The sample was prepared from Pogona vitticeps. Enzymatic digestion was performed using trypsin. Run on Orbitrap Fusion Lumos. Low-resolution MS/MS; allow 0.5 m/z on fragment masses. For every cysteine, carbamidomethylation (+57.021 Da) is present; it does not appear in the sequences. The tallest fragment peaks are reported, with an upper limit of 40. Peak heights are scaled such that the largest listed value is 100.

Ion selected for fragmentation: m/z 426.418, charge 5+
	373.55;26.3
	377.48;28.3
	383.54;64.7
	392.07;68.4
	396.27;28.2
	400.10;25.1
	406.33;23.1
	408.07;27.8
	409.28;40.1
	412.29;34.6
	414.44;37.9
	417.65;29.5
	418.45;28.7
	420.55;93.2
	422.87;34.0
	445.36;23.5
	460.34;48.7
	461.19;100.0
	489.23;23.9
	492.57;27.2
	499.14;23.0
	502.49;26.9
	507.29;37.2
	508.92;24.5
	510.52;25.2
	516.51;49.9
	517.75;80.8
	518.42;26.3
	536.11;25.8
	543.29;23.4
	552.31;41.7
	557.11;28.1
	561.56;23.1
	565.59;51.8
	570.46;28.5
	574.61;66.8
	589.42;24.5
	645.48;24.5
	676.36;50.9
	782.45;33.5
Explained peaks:
461.19 → y4
589.42 → y5
676.36 → y6
507.29 → b5
782.45 → b7
570.46 → b10 2+
489.23 → b5-H2O
422.87 → p-H2O 5+
Rank 1: ALHNADCQKTVTISKPCGK, good, 90%
Molecular formula: C88H150N28O29S2 | Cleavages seen: 6 of 18 | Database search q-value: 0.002 | Protein match: Pleiotrophin (PTN, A0A6J0TH65) | Protein positions: 123-141 | Neutral mass: 2127.054 Da | Order taken from the database: A1-A5, D6-C7, Q8-T10, V11-I13, P16-K19